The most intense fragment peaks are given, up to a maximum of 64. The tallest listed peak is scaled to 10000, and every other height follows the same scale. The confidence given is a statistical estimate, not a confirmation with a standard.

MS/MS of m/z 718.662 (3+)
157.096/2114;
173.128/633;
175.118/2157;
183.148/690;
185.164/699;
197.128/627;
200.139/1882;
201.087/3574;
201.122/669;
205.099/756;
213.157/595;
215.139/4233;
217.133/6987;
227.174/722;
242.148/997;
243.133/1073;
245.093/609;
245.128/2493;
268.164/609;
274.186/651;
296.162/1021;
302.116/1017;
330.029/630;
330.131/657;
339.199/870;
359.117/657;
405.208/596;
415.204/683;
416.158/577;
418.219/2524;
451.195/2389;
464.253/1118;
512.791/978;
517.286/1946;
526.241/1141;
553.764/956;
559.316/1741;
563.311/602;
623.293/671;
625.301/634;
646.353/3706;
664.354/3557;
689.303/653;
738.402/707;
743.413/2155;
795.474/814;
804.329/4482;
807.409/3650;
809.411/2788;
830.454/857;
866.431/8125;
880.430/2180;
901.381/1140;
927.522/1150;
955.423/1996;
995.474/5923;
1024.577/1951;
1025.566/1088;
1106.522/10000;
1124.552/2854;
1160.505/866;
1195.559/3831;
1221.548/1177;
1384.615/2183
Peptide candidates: {"FPPFSGHYDPETDFVWGR": 0.99}
Modifications: none | Molecular formula: C103H132N24O28 | Explained intensity: 34% | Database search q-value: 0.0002 | Taxon: Saccharomyces cerevisiae | Stretches of unproven order: F1-P2, P3-H7, P10-E11, T12-D13, W16-G17
Assignments: 175.118: y1 | 217.133: a2 | 245.128: b2 | 416.158: int. HYD | 418.219: y3 | 517.286: y4 | 526.241: int. PFSGH | 553.764: y9(2+) | 623.293: int. PPFSGH | 664.354: y5 | 689.303: int. PFSGHY | 880.430: y7 | 955.423: y16(2+) | 1106.522: y9 | 1221.548: y10 | 1384.615: y11

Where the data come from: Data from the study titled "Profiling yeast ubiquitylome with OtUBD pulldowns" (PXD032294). Sample species: Saccharomyces cerevisiae. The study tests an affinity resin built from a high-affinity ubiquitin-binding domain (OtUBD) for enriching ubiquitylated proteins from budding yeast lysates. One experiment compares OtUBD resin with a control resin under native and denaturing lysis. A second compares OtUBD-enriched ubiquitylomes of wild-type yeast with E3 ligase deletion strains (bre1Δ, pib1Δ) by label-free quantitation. Conditions of this sample: material: whole cell lysate, affinity pulldown eluate; medium: YPD; time: mid-exponential phase. The digest was prepared with trypsin. What were the spectra measured on? Q Exactive.